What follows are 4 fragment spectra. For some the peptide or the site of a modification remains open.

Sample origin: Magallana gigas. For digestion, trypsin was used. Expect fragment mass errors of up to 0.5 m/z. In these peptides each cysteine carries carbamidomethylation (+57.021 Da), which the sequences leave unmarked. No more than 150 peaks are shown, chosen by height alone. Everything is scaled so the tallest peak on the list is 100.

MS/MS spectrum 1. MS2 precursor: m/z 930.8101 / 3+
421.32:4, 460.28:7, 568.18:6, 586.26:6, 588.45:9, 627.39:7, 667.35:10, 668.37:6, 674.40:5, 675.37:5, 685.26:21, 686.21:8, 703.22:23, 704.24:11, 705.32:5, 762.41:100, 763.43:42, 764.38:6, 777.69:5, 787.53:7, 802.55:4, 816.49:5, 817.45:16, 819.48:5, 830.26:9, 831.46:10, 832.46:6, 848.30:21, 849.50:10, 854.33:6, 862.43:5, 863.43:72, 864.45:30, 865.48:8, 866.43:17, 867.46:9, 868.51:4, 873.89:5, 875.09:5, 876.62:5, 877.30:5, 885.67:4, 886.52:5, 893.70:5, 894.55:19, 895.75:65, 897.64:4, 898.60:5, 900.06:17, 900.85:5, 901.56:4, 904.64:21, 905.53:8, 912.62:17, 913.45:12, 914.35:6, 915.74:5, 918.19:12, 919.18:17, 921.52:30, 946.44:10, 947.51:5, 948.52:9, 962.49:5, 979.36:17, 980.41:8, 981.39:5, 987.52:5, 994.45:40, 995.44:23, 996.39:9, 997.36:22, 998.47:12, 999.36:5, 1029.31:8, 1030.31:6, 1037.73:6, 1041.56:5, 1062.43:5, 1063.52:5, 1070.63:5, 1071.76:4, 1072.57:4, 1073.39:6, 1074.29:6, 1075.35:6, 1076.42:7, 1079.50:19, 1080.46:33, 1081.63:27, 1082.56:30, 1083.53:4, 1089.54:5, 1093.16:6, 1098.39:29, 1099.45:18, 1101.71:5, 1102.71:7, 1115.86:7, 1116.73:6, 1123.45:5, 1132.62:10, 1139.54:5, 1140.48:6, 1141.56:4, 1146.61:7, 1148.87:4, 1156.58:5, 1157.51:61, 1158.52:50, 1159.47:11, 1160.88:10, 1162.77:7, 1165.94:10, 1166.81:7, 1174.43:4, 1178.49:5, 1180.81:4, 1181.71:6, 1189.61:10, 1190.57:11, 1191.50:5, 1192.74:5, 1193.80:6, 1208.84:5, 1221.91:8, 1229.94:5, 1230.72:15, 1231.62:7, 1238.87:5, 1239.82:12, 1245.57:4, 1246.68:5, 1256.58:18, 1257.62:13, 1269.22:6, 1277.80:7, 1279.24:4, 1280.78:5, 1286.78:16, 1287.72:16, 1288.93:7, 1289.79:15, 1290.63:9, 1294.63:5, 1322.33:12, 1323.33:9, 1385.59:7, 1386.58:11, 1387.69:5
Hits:
* IVVVDTPGIFDTELTNEETQQEIAK picked at isotope +1, probable, 85%
Calculated mass: 2788.4018 Da
Share of listed intensity explained: 10%
Cleavages seen: 11 of 24
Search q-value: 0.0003
Labelled peaks:
ion	m/z
b9	894.55
b23++	1286.78
y7 or y14++	817.45
y22++	1239.82
b24++	1322.33
b13 or y12-NH3	1386.58
y10	1189.61
y20++	1132.62
b21++	1165.94
y8	946.44
y5	588.45
y16++	948.52
b6	627.39
y4	460.28
y8 iso1	947.51
b10	1041.56

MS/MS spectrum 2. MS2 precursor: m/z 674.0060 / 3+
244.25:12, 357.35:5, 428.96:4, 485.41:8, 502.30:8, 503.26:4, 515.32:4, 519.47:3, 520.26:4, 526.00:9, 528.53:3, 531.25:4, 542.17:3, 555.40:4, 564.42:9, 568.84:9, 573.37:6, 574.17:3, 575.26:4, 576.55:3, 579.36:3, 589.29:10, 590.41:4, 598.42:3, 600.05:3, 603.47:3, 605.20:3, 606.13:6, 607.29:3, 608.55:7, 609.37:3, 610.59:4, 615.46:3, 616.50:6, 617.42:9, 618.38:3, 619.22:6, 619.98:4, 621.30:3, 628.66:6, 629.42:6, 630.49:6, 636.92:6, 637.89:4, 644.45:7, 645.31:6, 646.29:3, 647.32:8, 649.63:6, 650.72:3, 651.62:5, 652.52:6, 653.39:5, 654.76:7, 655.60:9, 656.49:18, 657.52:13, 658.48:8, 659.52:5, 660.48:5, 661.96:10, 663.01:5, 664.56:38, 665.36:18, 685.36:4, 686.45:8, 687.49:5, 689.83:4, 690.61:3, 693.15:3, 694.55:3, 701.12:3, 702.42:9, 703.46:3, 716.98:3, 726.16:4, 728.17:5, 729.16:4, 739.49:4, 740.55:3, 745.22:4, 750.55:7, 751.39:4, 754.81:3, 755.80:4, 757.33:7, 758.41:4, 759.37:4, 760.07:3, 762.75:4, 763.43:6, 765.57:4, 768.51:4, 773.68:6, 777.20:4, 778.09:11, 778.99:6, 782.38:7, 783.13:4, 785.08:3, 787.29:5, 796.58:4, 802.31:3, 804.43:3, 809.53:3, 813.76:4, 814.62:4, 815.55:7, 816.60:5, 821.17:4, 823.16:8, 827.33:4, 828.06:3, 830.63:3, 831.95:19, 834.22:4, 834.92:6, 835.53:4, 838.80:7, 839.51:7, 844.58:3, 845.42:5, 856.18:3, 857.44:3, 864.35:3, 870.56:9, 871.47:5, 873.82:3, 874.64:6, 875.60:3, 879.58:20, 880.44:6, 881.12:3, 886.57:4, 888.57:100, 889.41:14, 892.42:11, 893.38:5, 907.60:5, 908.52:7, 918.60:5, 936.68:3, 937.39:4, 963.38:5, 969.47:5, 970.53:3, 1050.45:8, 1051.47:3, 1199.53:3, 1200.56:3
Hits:
* LQRDDELVSAEDQYLPK picked at isotope +1, secure, 99%
Calculated mass: 2017.9956 Da
Share of listed intensity explained: 27%
Cleavages seen: 8 of 16
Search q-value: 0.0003
Labelled peaks:
ion	m/z
b15++	888.57
b15-H2O++	879.58
b14++	831.95
y2	244.25
y7	892.42
y9++	526.00
b10++	564.42
b7	870.56
y9	1050.45
b12++	686.45
b14-H2O++	823.16
b6	757.33
y6	763.43
y3	357.35
b8	969.47
y7 iso1	893.38
b7 iso1	871.47
b6 iso1	758.41
b8 iso1	970.53
y9 iso1	1051.47

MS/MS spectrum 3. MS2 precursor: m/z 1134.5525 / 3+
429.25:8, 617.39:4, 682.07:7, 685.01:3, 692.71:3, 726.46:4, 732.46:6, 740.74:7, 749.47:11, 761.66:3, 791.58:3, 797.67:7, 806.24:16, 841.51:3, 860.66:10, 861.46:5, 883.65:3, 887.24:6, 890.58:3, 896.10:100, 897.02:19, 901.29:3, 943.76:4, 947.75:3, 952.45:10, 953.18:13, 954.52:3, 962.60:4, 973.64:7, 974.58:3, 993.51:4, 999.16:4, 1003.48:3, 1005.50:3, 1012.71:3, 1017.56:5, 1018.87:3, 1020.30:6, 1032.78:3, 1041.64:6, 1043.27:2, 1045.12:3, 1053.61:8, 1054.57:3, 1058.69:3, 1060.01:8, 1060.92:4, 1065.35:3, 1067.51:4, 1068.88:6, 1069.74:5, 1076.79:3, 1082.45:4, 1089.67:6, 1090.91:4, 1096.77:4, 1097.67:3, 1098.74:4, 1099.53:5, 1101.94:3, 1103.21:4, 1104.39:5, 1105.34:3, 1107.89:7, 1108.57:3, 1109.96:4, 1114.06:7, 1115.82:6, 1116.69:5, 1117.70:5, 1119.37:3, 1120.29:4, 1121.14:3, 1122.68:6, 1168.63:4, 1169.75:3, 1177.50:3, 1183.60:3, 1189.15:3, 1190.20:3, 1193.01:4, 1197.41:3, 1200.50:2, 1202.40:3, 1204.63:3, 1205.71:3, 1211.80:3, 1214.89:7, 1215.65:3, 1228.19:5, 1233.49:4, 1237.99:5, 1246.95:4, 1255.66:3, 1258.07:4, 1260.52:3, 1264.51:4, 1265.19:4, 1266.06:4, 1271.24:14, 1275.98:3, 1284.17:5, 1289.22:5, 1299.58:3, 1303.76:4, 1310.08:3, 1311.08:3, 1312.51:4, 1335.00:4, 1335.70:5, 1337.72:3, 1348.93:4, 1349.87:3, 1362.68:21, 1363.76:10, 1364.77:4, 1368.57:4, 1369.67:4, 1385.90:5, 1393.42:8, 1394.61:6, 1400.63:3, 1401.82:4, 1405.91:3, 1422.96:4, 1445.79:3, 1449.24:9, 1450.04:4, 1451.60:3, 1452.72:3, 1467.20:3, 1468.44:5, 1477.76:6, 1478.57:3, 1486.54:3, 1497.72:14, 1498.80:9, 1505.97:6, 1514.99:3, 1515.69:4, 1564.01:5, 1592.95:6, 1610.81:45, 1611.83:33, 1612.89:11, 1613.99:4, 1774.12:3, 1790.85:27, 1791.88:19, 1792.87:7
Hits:
* YAQNNLHIVDSLEIPTDDPEYIQDLIDTR picked at isotope +1, favoured, 70%
Labelled peaks:
ion	m/z
y15++	896.10
b14	1610.81
b14 iso1	1611.83
y15	1790.85
y11	1362.68
y15 iso1	1791.88
b14++	806.24
b22++	1271.24
b13	1497.72
b13++	749.47
y11 iso1	1363.76
y16++	952.45
b25++	1449.24
b13 iso1	1498.80
b9	1053.61
y12	1477.76
y6	732.46
b10	1168.63
y5	617.39
b10 iso1	1169.75
b8	954.52
y12 iso1	1478.57
b11	1255.66
b9 iso1	1054.57

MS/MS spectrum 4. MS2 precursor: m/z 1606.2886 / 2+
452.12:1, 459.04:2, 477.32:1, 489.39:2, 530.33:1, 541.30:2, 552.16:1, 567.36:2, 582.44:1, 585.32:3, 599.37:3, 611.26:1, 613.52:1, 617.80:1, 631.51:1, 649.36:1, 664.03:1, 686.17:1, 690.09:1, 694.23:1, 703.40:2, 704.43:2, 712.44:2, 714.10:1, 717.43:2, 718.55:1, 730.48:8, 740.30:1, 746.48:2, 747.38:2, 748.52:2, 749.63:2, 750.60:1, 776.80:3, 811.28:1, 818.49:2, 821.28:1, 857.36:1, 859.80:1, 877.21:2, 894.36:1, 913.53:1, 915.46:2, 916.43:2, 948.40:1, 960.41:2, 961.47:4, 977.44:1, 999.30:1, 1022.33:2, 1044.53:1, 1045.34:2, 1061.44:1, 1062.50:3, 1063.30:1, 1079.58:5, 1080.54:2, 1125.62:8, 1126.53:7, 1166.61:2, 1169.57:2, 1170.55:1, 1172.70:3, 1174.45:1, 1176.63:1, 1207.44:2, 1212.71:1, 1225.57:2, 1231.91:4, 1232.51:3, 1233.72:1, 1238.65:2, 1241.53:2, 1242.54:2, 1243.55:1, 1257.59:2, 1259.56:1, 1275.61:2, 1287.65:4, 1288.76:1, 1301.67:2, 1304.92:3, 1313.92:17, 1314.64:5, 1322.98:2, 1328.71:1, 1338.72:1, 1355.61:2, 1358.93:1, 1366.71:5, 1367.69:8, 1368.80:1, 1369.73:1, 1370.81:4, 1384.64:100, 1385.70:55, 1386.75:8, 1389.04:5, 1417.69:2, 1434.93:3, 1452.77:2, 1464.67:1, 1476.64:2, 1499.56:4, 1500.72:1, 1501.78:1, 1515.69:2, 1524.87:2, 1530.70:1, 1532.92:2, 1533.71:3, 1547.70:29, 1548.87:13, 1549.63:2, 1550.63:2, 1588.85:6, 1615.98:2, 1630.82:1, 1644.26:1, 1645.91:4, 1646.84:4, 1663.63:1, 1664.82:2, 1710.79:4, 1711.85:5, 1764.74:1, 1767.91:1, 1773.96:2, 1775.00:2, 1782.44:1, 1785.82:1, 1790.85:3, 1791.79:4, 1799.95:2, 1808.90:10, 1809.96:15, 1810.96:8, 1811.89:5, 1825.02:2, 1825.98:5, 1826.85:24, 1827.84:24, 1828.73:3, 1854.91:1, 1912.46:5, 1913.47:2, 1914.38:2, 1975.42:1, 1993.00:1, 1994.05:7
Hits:
* LTGTVLYPDPEISN[Deamidated]YYPPELSDEEIDLK, probable, 85%
Calculated mass: 3210.5384 Da
Share of listed intensity explained: 54%
Cleavages seen: 7 of 27
Labelled peaks:
ion	m/z
y12	1384.64
y12 iso1	1385.70
y13	1547.70
b16	1827.84
y22++	1313.92
b16-H2O	1809.96
y13 iso1	1548.87
y15-NH3	1808.90
b16-H2O iso1	1810.96
y12-NH3	1367.69
b7-H2O	730.48
a18	1994.05
y12-H2O	1366.71
y11	1287.65
y23++	1370.81
y14	1710.79
y21++	1232.51
y5-H2O	599.37
b6	585.32
b16 iso1	1828.73
b7	748.52
y11 iso1	1288.76
y12-NH3 iso1	1368.80